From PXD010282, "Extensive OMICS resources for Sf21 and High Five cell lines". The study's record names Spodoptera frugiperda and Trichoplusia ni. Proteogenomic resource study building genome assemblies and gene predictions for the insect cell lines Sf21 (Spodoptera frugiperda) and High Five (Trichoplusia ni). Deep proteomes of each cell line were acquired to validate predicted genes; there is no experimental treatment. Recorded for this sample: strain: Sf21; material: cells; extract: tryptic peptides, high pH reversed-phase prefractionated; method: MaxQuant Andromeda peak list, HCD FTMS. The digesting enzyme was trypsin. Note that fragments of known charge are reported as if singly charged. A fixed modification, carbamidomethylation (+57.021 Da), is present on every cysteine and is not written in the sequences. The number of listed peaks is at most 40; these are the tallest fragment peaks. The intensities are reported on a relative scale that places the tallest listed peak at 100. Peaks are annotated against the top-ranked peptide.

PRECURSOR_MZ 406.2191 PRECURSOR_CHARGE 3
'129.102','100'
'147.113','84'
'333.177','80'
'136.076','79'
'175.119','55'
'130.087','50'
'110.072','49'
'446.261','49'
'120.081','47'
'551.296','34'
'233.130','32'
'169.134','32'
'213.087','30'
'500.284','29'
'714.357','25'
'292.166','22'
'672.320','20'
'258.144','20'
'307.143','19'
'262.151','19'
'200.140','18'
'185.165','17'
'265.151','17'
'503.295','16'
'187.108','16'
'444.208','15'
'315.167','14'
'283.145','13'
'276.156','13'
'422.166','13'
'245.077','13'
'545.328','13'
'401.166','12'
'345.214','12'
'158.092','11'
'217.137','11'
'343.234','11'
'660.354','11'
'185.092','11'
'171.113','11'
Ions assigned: [(147.11, "y1"), (276.16, "y2"), (333.18, "y3"), (446.26, "y4"), (545.33, "y5"), (660.35, "y6"), (200.14, "b2"), (315.17, "b3"), (444.21, "b4"), (672.32, "b6"), (129.10, "y1-18"), (130.09, "y1-17"), (258.14, "y2-18")]
Possible peptides:
1. AKDEIDVIGEK [0.99]
PTMs: none
Calculated monoisotopic mass: 1215.6347 Da
Precursor error: +0.6 ppm
Explained intensity: 42%
Bonds covered: 9 of 10
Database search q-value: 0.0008
Precursor neutral mass: 1215.635 Da